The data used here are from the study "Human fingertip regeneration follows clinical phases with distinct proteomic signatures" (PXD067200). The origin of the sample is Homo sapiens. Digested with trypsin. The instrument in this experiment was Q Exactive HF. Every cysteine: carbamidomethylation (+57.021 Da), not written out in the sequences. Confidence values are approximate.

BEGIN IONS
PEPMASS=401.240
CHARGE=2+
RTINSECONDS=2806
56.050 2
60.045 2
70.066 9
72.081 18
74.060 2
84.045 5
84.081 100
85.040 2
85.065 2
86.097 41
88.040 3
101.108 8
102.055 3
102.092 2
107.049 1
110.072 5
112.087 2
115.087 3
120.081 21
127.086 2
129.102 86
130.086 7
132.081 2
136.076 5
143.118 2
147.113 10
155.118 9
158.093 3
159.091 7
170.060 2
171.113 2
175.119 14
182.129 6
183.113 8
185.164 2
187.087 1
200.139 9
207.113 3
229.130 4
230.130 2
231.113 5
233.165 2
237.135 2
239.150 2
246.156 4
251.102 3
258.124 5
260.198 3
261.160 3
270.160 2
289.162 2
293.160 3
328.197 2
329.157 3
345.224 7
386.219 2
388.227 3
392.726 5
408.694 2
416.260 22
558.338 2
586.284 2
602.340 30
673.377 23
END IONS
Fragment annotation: 175.119 (y1 +R), 246.156 (y2 +A), 345.224 (y3 +V), 416.260 (y4 +A), 602.340 (y5 +W), 673.377 (y6 +A), 200.139 (b2 +KA), 386.219 (b3 +W), 229.130 (b4++ +A), 158.093 (y1-NH3), 328.197 (y3-NH3), 293.160 (y5-NH3++), 182.129 (b2-H2O), 183.113 (b2-NH3), 101.108 (a1), 392.726 (precursor-NH3++), 72.081 (immonium V), 84.081 (immonium K-NH3), 112.087 (immonium R-NH3), 159.091 (immonium W)
Best candidate: KAWAVAR
Posterior probability: 99%
Mods: none
Calculated monoisotopic mass: 800.4657 Da
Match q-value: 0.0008
Precursor neutral mass: 800.465 Da
Termini: one end was not made by the enzyme
Order not fixed by the main ion series: none